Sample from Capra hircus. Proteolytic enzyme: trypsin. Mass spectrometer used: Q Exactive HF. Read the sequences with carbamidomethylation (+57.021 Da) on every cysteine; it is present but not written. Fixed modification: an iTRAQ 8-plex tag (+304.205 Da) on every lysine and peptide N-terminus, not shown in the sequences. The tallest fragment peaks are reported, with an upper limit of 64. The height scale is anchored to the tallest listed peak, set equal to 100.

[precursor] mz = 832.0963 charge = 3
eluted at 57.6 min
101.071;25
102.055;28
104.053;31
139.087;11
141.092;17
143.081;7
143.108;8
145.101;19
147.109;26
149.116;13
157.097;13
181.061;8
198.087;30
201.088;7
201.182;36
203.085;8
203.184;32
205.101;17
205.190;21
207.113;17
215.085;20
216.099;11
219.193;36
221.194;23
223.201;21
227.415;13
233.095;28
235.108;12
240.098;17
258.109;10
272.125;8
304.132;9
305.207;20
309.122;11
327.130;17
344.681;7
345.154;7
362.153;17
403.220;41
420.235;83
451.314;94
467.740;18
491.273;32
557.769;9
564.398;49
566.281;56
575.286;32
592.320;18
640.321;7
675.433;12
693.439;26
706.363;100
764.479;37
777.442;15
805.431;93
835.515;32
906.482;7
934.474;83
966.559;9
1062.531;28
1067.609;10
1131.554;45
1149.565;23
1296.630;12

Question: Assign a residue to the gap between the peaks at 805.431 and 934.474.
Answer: The gap comes to 129.043. The residue that fits is glutamate (E), residue mass 129.043.

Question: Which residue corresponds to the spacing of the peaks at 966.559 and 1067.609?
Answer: A gap of 101.050 fits threonine (T), residue mass 101.048.

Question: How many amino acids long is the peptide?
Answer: The peptide is 17 residues long.

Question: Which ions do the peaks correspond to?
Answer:
- y1 +K, 451.314
- y2 +I, 564.398
- y3 +E, 693.439
- y4 +A, 764.479
- y5 +A, 835.515
- y6 +M, 966.559
- y7 +T, 1067.609
- b1 +N[Deamidated], 420.235
- b2 +A, 491.273
- b3 +T, 592.320
- b4 +N, 706.363
- b5 +V, 805.431
- b6 +E, 934.474
- b7 +Q, 1062.531
- b8 +S, 1149.565
- b9 +F, 1296.630
- y3-H2O, 675.433
- b8-H2O, 1131.554
- a5, 777.442
- a6, 906.482
- internal-AA, 143.081
- internal-TN-H2O, 198.087
- internal-AE, 201.088
- internal-MA, 203.085
- internal-MT-CO, 205.101
- internal-SF-CO, 207.113
- internal-MT-H2O, 215.085
- internal-TN, 216.099
- internal-MT, 233.095
- internal-SF, 235.108
- internal-EQ-H2O, 240.098
- internal-EQ, 258.109
- internal-AAE, 272.125
- internal-TMA, 304.132
- imm Q, 101.071
- imm E, 102.055
- imm M, 104.053

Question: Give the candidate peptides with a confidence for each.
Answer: N[Deamidated]ATNVEQSFMTMAAEIK, 0.99